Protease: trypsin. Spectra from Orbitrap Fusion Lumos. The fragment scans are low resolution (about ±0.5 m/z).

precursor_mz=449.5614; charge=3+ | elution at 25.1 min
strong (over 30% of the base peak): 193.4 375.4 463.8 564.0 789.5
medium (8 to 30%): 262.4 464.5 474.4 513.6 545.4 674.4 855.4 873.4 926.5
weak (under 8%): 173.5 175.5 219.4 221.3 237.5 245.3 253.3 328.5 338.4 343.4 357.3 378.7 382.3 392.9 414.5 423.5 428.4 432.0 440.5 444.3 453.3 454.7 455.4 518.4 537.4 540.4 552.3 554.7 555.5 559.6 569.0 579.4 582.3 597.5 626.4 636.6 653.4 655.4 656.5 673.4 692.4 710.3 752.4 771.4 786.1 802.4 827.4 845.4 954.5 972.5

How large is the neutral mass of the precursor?
The value is 1345.662 Da, the product of (m/z − 1.00728) and 3.

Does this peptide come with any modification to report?
No, nothing to report.

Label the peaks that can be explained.
262.4  y2
375.4  y3
474.4  y4
545.4  y5
674.4  y6
789.5  y7
926.5  y8
463.8  y8^2
513.6  y9^2
564.0  y10^2
673.4  b6
802.4  b7
873.4  b8
972.5  b9
357.3  y3-H2O
855.4  b8-H2O
954.5  b9-H2O

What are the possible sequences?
{"GYTVHDEAVISR": "high"}

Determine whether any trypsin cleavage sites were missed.
Missed sites: 0.

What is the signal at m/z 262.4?
At m/z 262.4: y2, corresponding to the last 2 residues (SR), charge 1+.

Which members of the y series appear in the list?
y2, y3, y4, y5, y6, y7, y8, y9 and y10.

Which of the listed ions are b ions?
b6, b7, b8 and b9.